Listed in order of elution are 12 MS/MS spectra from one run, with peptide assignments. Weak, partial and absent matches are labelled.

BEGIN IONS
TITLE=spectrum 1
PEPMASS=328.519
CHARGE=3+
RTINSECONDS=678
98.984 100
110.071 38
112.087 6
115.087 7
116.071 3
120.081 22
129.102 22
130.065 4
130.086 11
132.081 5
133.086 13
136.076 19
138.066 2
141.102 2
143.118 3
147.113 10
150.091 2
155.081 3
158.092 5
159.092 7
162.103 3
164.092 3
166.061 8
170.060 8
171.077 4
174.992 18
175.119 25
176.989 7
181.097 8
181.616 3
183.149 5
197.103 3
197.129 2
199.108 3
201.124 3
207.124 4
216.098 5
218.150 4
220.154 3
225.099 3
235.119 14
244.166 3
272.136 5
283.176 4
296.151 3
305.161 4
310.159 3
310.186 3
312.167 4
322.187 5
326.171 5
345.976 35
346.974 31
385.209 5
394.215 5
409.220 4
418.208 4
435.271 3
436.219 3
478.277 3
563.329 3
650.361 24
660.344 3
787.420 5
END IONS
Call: VPHSQIFR
Estimated confidence: high, 99%
Peak labels:
immonium H 110.07
immonium R-NH3 112.09
immonium F 120.08
y1-NH3+ 158.09
y1+ 175.12
b2+ 197.13
y2-NH3+ 305.16
y2+ 322.19
y6-H2O++ 385.21
y6++ 394.22
y3+ 435.27
y4+ 563.33
y5+ 650.36
y6+ 787.42

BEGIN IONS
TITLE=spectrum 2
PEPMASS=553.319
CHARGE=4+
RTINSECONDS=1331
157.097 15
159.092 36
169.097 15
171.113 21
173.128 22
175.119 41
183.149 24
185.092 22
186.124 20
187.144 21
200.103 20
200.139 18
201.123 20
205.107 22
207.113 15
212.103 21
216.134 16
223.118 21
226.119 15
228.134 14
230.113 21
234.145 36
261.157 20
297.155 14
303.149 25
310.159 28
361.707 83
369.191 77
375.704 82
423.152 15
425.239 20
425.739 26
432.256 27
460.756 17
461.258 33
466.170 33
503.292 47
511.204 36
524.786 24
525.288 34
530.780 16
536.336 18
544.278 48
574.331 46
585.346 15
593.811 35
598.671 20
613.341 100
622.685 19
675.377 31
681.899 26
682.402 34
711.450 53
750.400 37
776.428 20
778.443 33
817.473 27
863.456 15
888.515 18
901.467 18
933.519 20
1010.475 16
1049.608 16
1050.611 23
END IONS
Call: VRVSGGGHVAQIYAIRQAISK
Estimated confidence: fairly high, 90%
Peak labels:
y4-NH3++ 201.12
y2-H2O+ 216.13
y2+ 234.15
b8++ 375.70
b9++ 425.24
b10++ 460.76
b11++ 524.79
a7+ 585.35
b7+ 613.34
b8+ 750.40
y9+ 1049.61

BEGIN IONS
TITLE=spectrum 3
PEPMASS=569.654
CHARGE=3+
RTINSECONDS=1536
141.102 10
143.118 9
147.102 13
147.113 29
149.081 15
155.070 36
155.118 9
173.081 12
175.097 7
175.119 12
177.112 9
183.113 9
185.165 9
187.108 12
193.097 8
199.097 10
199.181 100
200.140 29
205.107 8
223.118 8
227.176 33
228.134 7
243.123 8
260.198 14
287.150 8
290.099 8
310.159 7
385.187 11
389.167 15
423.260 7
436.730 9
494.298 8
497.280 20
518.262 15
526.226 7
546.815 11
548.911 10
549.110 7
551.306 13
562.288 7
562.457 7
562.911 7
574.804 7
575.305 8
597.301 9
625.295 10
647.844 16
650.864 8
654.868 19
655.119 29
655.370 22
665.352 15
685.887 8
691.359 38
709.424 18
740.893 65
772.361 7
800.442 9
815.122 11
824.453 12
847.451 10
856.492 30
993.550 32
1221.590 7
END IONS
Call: LIVSSDVHFSKAYLK
Estimated confidence: high, 99%
Peak labels:
y1+ 147.11
internal-VS 187.11
a2+ 199.18
internal-KA 200.14
b2+ 227.18
y2+ 260.20
internal-SSD 290.10
internal-VSSD 389.17
y3+ 423.26
y4+ 494.30
y8++ 497.28
y9++ 546.82
y11++ 647.84
y12++ 691.36
y6+ 709.42
y13++ 740.89
y7+ 856.49
y8+ 993.55

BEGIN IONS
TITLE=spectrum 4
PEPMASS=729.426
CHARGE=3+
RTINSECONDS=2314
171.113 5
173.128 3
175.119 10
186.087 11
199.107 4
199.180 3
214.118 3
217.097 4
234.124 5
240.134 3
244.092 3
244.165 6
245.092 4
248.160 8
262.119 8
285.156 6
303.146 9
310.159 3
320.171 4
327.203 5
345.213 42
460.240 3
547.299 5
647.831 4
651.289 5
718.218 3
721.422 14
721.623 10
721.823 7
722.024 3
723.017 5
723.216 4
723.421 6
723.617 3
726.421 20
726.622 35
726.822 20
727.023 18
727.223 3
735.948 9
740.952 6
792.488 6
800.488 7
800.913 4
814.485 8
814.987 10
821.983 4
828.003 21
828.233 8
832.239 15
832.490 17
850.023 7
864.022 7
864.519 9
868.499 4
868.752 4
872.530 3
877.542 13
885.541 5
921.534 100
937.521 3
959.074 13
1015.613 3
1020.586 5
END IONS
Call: LIRQVATRLGISATFVDPTK
Estimated confidence: fairly high, 90%
Peak labels:
a2+ 199.18
y2+ 248.16
y3-H2O+ 327.20
y3+ 345.21
y4+ 460.24
p-H2O+++ 723.42
b14++ 740.95
b15++ 814.49
b15++ isotope 814.99
b16++ 864.02
b16++ isotope 864.52
b17++ 921.53
b19++ 1020.59

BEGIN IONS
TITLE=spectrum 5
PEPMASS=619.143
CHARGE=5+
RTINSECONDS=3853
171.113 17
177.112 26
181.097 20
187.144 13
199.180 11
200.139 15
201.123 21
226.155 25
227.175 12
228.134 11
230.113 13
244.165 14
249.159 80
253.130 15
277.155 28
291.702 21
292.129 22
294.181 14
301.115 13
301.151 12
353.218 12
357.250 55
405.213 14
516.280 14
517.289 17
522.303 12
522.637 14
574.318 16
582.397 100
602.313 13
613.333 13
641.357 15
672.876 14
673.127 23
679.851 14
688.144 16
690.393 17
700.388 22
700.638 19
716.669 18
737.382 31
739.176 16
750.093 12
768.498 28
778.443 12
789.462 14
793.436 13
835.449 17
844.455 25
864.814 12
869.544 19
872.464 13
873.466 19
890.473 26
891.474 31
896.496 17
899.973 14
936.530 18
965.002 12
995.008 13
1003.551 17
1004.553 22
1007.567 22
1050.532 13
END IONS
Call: LYQPTLESMAKLIRASTTSMTSVPKPLK
Estimated confidence: low, 60%
Peak labels:
a2+ 249.16
b2+ 277.16
y5++ 291.70
y3+ 357.25
b3+ 405.21
y5+ 582.40
b12-NH3++ 679.85
y7+ 768.50
y15-H2O++ 793.44
y8+ 869.54
y25+++ 896.50

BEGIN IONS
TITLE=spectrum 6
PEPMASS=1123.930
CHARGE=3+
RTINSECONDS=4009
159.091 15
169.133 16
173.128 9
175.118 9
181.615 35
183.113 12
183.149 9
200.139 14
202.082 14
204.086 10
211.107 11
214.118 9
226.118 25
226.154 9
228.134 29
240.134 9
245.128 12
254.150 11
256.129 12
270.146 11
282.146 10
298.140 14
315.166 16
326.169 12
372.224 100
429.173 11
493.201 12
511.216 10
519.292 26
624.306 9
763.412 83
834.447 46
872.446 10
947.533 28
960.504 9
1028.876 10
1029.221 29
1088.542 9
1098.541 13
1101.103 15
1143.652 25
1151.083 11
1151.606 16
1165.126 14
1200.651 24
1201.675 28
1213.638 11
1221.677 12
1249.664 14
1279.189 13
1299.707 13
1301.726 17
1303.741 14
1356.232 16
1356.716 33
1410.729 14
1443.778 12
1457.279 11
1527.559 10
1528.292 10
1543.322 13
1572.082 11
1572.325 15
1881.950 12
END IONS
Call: INSGSTVNVVVQLEREDEVTGPVIAPFFPQK
Estimated confidence: fairly high, 90%
Peak labels:
a2+ 200.14
internal-NS 202.08
b2-NH3+ 211.11
internal-VN 214.12
internal-PQ 226.12
b2+ 228.13
internal-PF 245.13
internal-GPV 254.15
internal-TGP 256.13
b3-NH3+ 298.14
b3+ 315.17
y3+ 372.22
y4+ 519.29
y6+ 763.41
y7+ 834.45
b9+ 872.45
y8+ 947.53
y10+ 1143.65
y22++ 1249.66
y12+ 1301.73
y24++ 1356.23

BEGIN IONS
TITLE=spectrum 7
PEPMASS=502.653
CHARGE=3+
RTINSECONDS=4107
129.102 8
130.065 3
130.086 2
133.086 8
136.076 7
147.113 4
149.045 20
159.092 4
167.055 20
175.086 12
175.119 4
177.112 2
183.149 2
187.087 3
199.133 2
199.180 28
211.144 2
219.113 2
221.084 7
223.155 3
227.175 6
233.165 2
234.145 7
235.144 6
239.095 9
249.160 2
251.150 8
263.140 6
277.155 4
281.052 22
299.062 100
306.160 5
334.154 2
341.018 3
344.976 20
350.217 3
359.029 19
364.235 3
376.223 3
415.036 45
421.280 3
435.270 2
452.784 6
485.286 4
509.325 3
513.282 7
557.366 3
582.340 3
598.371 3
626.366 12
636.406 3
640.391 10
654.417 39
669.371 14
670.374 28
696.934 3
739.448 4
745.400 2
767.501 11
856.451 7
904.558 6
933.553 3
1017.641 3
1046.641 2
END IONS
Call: LLYVLHLPPLLSK
Estimated confidence: high, 99%
Peak labels:
y1-H2O+ 129.10
y1-NH3+ 130.09
immonium Y 136.08
y1+ 147.11
a2+ 199.18
b2+ 227.18
y2+ 234.15
internal-VLH 350.22
internal-LHL 364.24
internal-LYV 376.22
internal-LPPL 421.28
y8++ 452.78
y9++ 509.33
internal-YVLH 513.28
y5+ 557.37
y6-H2O+ 636.41
y11++ 640.39
y6+ 654.42
y12++ 696.93
b6+ 739.45
y7+ 767.50
y8+ 904.56
y9+ 1017.64
b9+ 1046.64

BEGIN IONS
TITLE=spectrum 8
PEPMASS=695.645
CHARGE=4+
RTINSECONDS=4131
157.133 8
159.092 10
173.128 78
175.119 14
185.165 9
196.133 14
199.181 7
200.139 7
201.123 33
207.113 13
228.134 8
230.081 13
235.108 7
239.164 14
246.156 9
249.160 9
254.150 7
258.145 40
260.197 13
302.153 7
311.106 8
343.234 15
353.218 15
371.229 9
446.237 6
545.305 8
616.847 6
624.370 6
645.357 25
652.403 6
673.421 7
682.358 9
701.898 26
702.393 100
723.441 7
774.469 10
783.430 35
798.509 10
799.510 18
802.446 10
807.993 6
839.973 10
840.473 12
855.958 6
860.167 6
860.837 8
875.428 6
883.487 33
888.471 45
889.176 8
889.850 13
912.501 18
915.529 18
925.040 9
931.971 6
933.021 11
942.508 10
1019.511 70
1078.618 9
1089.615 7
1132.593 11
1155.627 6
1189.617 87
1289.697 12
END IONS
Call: YKPGVVSALVSLYLGTDNKTAASALLK
Estimated confidence: high, 99%
Peak labels:
internal-PGV 254.15
internal-VSA 258.15
y2+ 260.20
internal-PGVV 353.22
internal-VSAL 371.23
b4+ 446.24
b5+ 545.31
y12++ 616.85
y13++ 645.36
y7+ 673.42
y14++ 701.90
y8+ 774.47
y15++ 783.43
b8+ 802.45
y16++ 839.97
y16++ isotope 840.47
y17++ 883.49
b9+ 915.53
y18++ 933.02
y13+ 1289.70

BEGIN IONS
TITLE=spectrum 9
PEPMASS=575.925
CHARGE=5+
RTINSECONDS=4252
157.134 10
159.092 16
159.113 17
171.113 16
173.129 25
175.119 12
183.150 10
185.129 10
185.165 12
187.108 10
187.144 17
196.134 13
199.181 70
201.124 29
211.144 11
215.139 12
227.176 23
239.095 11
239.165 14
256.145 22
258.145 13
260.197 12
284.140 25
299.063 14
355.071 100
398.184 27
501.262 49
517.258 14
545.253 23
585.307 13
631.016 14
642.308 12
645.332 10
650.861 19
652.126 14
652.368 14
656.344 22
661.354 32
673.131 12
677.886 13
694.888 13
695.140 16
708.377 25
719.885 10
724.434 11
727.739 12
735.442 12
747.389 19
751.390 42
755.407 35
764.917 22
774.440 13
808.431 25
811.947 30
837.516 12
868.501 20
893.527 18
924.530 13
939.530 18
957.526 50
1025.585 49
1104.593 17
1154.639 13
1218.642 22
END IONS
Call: VSGGGHVAQIYAIRQAISKALVAFYQK
Estimated confidence: fairly high, 90%
Peak labels:
a2+ 159.11
b2+ 187.11
y2-NH3+ 258.15
y4+ 585.31
y5+ 656.34
y6+ 755.41
y7+ 868.50
y8+ 939.53
y10+ 1154.64

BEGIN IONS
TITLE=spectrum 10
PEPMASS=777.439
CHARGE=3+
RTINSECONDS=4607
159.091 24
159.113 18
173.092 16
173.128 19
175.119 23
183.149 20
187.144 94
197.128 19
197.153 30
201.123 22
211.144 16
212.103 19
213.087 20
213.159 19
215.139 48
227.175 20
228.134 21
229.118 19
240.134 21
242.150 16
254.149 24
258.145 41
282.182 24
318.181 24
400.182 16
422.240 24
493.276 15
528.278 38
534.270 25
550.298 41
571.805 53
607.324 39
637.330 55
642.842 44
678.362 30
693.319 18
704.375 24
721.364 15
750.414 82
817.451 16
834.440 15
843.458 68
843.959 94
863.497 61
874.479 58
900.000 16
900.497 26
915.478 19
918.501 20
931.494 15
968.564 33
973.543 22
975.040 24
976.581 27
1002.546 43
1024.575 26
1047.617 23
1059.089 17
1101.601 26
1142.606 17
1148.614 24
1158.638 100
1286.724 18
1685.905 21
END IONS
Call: TLLGFIPSNTKPFNVVQWLR
Estimated confidence: fairly high, 90%
Peak labels:
immonium W 159.09
y1+ 175.12
a2+ 187.14
b2-H2O+ 197.13
b2+ 215.14
internal-LGF 318.18
internal-PSNT 400.18
internal-PSNTK 528.28
y14++ 843.46
y14++ isotope 843.96
y15++ 900.00
y15++ isotope 900.50
y16++ 973.54
y9+ 1158.64
y10+ 1286.72
y14+ 1685.91

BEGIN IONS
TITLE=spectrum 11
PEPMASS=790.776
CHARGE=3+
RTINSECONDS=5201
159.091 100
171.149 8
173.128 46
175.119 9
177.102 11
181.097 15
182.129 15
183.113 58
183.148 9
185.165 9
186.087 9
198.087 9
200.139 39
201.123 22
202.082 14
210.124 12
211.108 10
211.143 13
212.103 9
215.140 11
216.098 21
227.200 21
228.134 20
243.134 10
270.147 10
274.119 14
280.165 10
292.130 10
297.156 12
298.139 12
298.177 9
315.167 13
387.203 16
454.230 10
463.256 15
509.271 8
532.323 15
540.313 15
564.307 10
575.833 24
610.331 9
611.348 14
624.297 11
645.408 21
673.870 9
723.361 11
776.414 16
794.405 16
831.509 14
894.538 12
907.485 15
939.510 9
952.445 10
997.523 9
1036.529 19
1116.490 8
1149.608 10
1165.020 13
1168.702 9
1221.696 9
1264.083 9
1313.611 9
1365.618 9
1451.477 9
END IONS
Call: IGIAGQALGIGQAALELAVDYAQK
Estimated confidence: fairly high, 90%
Peak labels:
y4+ 509.27
b6+ 540.31
b7+ 611.35
y5+ 624.30
y6+ 723.36
y7+ 794.41
b10+ 894.54
y8+ 907.49
y9+ 1036.53
y10+ 1149.61
b14+ 1221.70

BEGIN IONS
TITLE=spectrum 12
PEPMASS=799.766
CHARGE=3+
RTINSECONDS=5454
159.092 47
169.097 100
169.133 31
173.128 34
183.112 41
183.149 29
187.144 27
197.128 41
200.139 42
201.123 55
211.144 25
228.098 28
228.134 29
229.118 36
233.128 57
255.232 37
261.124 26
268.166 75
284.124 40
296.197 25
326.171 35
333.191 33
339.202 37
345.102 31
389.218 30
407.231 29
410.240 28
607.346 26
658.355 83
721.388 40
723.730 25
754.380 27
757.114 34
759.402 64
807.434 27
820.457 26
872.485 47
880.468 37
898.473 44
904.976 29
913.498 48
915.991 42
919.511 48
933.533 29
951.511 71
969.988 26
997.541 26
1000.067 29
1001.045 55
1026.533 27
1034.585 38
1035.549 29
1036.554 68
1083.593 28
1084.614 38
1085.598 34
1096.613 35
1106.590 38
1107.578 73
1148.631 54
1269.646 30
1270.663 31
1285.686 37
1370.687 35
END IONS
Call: IDPAVAAFVDIHNTLVNSLM(+15.99)IK
Estimated confidence: high, 99%
Peak labels:
a2+ 201.12
b2+ 229.12
internal-PAV 268.17
internal-DPA 284.12
b3+ 326.17
internal-PAVA 339.20
y3-H2O+ 389.22
y3+ 407.23
internal-PAVAA 410.24
y5+ 607.35
y6+ 721.39
y20+++ 723.73
y7+ 820.46
y15++ 880.47
y16++ 915.99
y17-CH4SO++ 919.51
y8+ 933.53
y17++ 951.51
y18++ 1001.05
y9+ 1034.59
y19++ 1036.55
y10+ 1148.63
y11+ 1285.69
Further peaks fit a co-eluting peptide: GSTGTLGNFAKATYAAIAKTYAYLTPDLWK [z=4] - y2+ 333.19, y5+ 658.36, y6+ 759.40, y7+ 872.49, y8+ 1035.55, y9+ 1106.59, y10+ 1269.65, y11+ 1370.69

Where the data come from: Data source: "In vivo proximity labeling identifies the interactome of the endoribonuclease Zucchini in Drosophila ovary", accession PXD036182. The analysed material came from Drosophila melanogaster. Conditions of this sample: material: ovary; genotype: transgenic Zucchini-TurboID; treatment: bait: Zucchini-TurboID; extract: streptavidin-enriched biotinylated peptides. The enzyme used for digestion was trypsin. Peptides were fragmented with HCD and the spectra were recorded on Orbitrap Eclipse.